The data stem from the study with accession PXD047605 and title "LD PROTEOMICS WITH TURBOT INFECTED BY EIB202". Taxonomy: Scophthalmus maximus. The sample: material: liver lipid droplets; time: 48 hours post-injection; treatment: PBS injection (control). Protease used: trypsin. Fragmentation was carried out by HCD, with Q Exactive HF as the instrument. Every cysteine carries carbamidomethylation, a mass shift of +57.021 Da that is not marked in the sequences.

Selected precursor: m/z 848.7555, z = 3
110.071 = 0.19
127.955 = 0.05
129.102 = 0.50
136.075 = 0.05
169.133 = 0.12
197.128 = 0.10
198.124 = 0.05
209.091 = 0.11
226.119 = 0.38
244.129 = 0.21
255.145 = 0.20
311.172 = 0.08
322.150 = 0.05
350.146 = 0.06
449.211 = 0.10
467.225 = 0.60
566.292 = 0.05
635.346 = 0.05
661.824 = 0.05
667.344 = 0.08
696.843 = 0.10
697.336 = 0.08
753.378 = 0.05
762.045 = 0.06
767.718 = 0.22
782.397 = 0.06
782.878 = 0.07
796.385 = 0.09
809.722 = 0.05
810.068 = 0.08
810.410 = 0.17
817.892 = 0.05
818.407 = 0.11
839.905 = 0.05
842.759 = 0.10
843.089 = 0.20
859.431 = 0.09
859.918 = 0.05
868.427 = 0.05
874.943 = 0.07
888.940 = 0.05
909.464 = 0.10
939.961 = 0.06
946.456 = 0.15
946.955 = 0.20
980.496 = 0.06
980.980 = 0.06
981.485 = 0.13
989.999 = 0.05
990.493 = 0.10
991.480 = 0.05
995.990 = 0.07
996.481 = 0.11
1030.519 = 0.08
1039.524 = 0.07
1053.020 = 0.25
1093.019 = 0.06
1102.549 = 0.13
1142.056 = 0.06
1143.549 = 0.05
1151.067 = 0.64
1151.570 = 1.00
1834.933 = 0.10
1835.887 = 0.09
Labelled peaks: 255.15 = y2+ | 467.23 = y4+ | 566.29 = y5+ | 667.34 = y6+ | 796.39 = y7+ | 909.46 = y8+ | 980.50 = y9+ | 888.94 = y16++ | 946.46 = y17++ | 995.99 = y18++ | 1053.02 = y19++ | 1102.55 = y20++ | 1151.07 = y21++ | 767.72 = y21+++ | 810.41 = y22+++ | 244.13 = b2+ | 782.88 = b14++ | 818.41 = b15++ | 874.94 = b16++ | 990.00 = b18++ | 1039.52 = b19++ | 449.21 = y4-H2O+ | 1142.06 = y21-H2O++ | 226.12 = b2-H2O+ | 635.35 = b6-H2O+ | 980.98 = b18-H2O++ | 981.49 = b18-NH3++ | 1030.52 = b19-H2O++ | 842.76 = parent-H2O+++ | 843.09 = parent-NH3+++ | 169.13 = int(PV-CO) | 197.13 = int(PV) | 311.17 = int(PVN) | 350.15 = int(PDH) | 110.07 = imm H | 946.96 = y17++ isotope | 990.49 = b18++ isotope | 1151.57 = y21++ isotope
Sequences that fit:
1. DKPVNVDVDREPAEALETVPDHV (0.99)
Chemical formula: C109H174N30O40 | Precursor neutral mass: 2543.245 Da